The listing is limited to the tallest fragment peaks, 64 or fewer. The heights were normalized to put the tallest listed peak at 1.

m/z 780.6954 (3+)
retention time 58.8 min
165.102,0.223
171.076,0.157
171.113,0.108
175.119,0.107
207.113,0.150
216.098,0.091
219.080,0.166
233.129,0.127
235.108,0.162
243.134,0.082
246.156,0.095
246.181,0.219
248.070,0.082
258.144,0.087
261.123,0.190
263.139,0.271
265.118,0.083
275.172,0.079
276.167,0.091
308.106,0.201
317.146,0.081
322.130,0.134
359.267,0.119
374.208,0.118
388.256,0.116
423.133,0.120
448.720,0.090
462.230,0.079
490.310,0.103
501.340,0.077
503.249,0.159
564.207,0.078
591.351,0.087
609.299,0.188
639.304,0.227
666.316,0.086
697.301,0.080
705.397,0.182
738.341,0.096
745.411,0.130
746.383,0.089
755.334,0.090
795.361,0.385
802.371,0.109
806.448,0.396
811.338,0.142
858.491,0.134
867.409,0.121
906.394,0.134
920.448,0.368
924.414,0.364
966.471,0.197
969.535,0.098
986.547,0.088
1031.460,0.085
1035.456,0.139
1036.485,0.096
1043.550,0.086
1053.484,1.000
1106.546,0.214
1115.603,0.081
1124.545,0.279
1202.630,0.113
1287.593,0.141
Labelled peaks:
y2	246.181
y3	359.267
y4	490.310
y5	591.351
y6	705.397
y7	806.448
y8	966.471
y10	1124.545
b2	308.106
b3	423.133
b6	811.338
b7	924.414
b8	1053.484
b10	1287.593
y9-NH3	1036.485
y10-H2O	1106.546
b8-H2O	1035.456
int(TNT)	317.146
int(PYL)	374.208
int(PYLE)	503.249
int(PYLEY)	666.316
ID: FC(+57.02)DKPYLEYASC(+57.02)TNTMIVK
How sure: secure, 99%
PTMs: carbamidomethylation on C2 and carbamidomethylation on C12
Formula: C103H158N24O32S3
Calculated monoisotopic mass: 2339.0636 Da
Mass error: +0.3 ppm
Share of listed intensity explained: 44%
Bond coverage: 14 of 18
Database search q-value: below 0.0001
Protein: CUB domain-containing protein (JEQ12_011725, A0A836CSK9)
Measured neutral mass: 2339.064 Da

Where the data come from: Sample: Ovis aries. Recorded for this sample: strain: hair sheep. The enzyme used for digestion was trypsin. MS instrument: Q Exactive Plus.